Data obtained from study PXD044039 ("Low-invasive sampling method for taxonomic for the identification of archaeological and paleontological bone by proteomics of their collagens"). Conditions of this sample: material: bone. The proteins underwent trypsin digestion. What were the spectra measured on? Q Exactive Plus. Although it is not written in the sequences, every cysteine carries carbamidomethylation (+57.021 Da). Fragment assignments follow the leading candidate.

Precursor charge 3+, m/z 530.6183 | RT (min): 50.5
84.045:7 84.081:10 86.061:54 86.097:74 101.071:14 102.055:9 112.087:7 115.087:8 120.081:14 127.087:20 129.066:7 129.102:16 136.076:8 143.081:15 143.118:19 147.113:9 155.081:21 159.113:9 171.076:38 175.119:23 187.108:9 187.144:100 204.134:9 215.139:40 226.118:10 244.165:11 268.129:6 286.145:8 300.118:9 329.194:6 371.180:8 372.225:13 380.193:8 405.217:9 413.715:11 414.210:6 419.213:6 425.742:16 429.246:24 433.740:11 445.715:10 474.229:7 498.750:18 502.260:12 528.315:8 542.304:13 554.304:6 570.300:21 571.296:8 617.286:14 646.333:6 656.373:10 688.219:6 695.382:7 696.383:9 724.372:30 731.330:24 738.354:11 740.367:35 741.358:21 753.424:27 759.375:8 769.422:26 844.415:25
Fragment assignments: 147.113 y1 +K | 204.134 y2 +G | 372.225 y4 +PA | 429.246 y5 +G | 528.315 y6 +V | 656.373 y8 +GA | 753.424 y9 +P | 425.742 y10 2+ +P | 129.066 b2 +AG | 414.210 b4 +ER | 570.300 b6 +GV | 740.367 b8 +P[+15.9949]G | 419.213 b9 2+ +P | 129.102 y1-H2O | 187.108 y2-NH3 | 502.260 y12-NH3 2+ | 101.071 a2 | 542.304 a6 | 226.118 internal PGA | 268.129 internal P[+15.9949]GP | 84.045 immonium E-H2O | 84.081 immonium K-NH3 | 102.055 immonium E | 112.087 immonium R-NH3
Rank 1: AGERGVP[+15.9949]GPPGAVGPAGK
Estimated probability: 0.60
Not ruled out: AGERGVPGPP[+15.9949]GAVGPAGK - 0.10
Too few site-determining ions to place the modification firmly.